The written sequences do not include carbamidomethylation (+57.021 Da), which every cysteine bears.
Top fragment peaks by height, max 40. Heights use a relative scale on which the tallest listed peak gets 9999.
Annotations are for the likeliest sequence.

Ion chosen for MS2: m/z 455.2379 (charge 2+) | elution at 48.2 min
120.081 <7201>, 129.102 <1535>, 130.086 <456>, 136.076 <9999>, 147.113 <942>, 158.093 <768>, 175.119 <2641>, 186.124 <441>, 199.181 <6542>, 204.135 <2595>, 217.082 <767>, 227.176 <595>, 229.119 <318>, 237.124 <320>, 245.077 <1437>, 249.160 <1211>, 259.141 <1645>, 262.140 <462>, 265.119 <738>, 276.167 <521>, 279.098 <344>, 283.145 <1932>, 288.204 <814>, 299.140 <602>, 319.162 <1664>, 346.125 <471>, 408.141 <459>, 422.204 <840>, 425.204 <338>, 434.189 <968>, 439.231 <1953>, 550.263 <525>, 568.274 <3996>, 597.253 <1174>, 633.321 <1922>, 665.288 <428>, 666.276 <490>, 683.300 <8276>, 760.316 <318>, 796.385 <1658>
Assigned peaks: Imm-Y = 136.08; y1-NH3 = 158.09; y1 = 175.12; a2 = 199.18; internal DE-CO = 217.08; b2 = 227.18; internal ID = 229.12; internal YT-CO = 237.12; internal DE = 245.08; y2-NH3 = 259.14; internal YT = 265.12; y2 = 276.17; internal DEY = 408.14; y3-NH3 = 422.20; y3 = 439.23; y4-H2O = 550.26; y4 = 568.27; y5-H2O = 665.29; y5-NH3 = 666.28; y5 = 683.30; y6 = 796.39
Shortlist: {"LIDEYTR": 0.99}
Calculated mass: 908.4603 Da
Mass error: +1.0 ppm
Intensity explained: 64%
Backbone bonds with an ion: 6 of 6
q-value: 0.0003
Protein: Lon protease (lon, Q8RHK0)
Precursor neutral mass: 908.461 Da
Likely interfering peptide: FYYDDGK (2+), giving y1 = 147.11; y2 = 204.14; y3 = 319.16; y4 = 434.19; y5 = 597.25; y6 = 760.32

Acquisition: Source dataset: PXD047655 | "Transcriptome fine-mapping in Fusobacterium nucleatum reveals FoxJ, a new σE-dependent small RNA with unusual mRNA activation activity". Sample species: Fusobacterium nucleatum subsp. nucleatum ATCC 23726. Sample details: strain: ATCC 23726; material: cells; genome: NZ_CP028109.1. Protease for the digest: trypsin. The peptide ions were fragmented by HCD; the mass spectrometer was Orbitrap Fusion.